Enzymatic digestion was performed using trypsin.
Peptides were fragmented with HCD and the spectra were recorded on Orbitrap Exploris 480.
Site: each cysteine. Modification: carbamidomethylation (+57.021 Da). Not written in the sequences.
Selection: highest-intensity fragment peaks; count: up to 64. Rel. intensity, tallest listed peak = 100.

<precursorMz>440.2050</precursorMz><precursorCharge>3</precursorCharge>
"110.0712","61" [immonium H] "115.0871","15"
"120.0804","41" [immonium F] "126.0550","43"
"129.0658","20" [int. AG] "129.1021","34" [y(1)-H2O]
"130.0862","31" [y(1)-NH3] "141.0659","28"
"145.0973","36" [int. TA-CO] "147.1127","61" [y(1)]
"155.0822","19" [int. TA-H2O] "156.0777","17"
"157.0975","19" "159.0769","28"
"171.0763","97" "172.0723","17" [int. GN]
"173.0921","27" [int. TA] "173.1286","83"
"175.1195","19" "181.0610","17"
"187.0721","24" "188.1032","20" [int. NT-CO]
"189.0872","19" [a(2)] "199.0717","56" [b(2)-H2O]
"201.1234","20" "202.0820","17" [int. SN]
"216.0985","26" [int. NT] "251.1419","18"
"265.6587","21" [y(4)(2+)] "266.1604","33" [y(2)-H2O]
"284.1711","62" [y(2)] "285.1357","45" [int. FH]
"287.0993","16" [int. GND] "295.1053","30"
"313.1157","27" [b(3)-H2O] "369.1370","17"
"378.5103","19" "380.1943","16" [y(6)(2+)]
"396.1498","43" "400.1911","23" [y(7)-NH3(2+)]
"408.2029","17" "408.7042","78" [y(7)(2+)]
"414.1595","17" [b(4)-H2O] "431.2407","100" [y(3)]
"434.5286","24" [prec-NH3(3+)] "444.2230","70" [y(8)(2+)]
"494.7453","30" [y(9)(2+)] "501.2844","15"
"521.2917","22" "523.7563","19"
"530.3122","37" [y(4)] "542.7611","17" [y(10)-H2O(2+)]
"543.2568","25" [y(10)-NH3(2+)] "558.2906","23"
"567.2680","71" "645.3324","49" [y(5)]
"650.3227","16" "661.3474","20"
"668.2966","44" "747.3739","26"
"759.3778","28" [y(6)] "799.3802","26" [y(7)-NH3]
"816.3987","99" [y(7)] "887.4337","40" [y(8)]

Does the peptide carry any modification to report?
No modifications to list.

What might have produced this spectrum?
ESNTAGNDVFHK (99%)

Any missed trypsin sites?
There are none.